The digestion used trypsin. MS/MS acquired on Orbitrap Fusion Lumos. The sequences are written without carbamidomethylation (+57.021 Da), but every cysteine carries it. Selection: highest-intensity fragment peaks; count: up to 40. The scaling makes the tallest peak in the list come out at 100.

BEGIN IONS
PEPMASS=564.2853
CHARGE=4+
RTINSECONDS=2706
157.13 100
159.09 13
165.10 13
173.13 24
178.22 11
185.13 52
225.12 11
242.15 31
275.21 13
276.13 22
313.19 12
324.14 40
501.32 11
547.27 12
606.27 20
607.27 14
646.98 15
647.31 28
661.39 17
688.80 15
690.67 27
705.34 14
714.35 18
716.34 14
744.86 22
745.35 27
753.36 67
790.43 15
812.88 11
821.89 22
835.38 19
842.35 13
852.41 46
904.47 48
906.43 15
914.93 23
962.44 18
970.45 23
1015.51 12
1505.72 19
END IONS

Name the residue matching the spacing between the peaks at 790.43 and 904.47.
The gap amounts to 114.04; the matching residue is asparagine (N) at residue mass 114.04.

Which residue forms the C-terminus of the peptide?
Lysine, written K.

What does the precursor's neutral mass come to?
It comes to 2253.112 Da, via (m/z − 1.00728) × 4.

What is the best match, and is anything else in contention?
1. LALQWHPDNFQNEEEKKK (almost certain)

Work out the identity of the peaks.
[(275.21, "y2"), (661.39, "y5"), (790.43, "y6"), (904.47, "y7"), (1505.72, "y12"), (753.36, "y12(2+)"), (821.89, "y13(2+)"), (914.93, "y14(2+)"), (690.67, "y16(3+)"), (714.35, "y17(3+)"), (185.13, "b2"), (1015.51, "y8-NH3"), (744.86, "y12-NH3(2+)"), (812.88, "y13-H2O(2+)"), (970.45, "y15-NH3(2+)"), (157.13, "a2"), (242.15, "int(LQ)"), (276.13, "int(FQ)"), (313.19, "int(ALQ)"), (324.14, "int(WH)"), (159.09, "immonium W")]

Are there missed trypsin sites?
2 missed: after K16 and K17.

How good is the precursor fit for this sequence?
theoretical_mz=564.2867; error=-2.5 ppm.